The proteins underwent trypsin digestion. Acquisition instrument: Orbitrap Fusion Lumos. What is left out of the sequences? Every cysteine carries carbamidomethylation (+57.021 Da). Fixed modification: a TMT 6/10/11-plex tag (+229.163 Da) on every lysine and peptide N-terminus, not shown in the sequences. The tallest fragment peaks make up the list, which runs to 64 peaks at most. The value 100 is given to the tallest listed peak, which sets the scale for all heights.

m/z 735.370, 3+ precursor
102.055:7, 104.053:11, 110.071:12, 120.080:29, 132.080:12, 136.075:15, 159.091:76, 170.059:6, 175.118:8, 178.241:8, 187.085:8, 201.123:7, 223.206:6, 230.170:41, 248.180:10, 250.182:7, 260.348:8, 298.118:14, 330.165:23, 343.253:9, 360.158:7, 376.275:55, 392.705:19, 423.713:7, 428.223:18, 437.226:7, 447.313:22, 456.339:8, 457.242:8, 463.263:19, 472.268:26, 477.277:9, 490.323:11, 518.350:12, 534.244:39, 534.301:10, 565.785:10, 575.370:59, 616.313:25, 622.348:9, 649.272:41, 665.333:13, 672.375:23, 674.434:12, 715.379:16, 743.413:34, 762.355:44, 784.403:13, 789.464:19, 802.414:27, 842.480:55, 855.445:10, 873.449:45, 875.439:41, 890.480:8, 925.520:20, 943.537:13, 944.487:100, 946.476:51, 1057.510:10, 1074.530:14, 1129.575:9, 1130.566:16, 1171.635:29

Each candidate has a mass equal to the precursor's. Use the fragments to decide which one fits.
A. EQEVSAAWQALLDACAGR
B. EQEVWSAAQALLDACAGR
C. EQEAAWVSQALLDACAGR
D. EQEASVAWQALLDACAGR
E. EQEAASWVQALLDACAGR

EQEVSAAWQALLDACAGR, option A. The b and y ions that match come to 13 for A, 10 for B, 9 for C, 11 for D and 9 for E.

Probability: 99%
Labelled peaks: {"y1": 175.118, "y5": 534.244, "y6": 649.272, "y7": 762.355, "y8": 875.439, "y9": 946.476, "y10": 1074.530, "b3": 616.313, "b4": 715.379, "b5": 802.414, "b6": 873.449, "b7": 944.487, "b8": 1130.566, "y10-NH3": 1057.510, "b5-H2O": 784.403, "b6-H2O": 855.445, "imm(E)": 102.055, "imm(W)": 159.091, "cleaved tag": 230.170}